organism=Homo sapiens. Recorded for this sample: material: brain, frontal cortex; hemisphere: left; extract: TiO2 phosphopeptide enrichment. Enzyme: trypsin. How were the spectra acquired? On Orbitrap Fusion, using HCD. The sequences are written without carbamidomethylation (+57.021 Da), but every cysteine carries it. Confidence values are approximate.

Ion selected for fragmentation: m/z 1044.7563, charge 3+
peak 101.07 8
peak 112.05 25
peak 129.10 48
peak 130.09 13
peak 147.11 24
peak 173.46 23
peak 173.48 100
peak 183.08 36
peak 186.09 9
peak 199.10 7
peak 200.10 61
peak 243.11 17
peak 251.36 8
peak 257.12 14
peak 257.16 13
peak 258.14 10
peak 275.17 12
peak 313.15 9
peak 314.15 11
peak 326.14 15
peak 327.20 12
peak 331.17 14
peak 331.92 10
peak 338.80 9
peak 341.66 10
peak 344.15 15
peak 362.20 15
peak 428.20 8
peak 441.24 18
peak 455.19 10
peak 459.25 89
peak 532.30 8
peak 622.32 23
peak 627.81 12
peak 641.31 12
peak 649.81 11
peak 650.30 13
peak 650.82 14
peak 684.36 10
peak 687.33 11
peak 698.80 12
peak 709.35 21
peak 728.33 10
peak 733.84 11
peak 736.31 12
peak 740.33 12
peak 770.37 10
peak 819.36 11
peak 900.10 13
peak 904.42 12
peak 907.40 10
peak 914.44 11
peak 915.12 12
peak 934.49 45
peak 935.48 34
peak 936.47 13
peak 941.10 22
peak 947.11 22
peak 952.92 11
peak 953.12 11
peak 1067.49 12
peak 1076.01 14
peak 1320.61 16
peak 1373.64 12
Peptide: AQGGQTQSPTKS[+79.9663]HT[+79.9663]PS[+79.9663]PT[+79.9663]SPKSYPSQK, probability 15% or AQGGQTQSPT[+79.9663]KS[+79.9663]HT[+79.9663]PSPTS[+79.9663]PKSYPSQK, probability 15% or AQGGQTQSPT[+79.9663]KSHT[+79.9663]PS[+79.9663]PT[+79.9663]SPKSYPSQK, probability 10% or AQGGQTQSPTKS[+79.9663]HT[+79.9663]PSPT[+79.9663]S[+79.9663]PKSYPSQK, probability 10% or anything else, probability 50%
The doubt is over which residue is modified.
Labelled peaks, assuming the first: 101.07 -> immonium Q | 129.10 -> y1-H2O | 130.09 -> y1-NH3 | 147.11 -> y1 | 183.08 -> b2-NH3 | 200.10 -> b2 | 243.11 -> internal QGG | 257.12 -> b3 | 257.16 -> y2-H2O | 258.14 -> y2-NH3 | 275.17 -> y2 | 313.15 -> internal QSP | 314.15 -> b4 | 327.20 -> internal PTK | 344.15 -> internal GGQT | 362.20 -> y3 | 441.24 -> y4-H2O | 459.25 -> y4 | 622.32 -> y5 | 650.30 -> y11^2 | 709.35 -> y6 | 736.31 -> b14-H3PO4^2 | 740.33 -> b8-H2O | 934.49 -> y8 | 1067.49 -> b11-NH3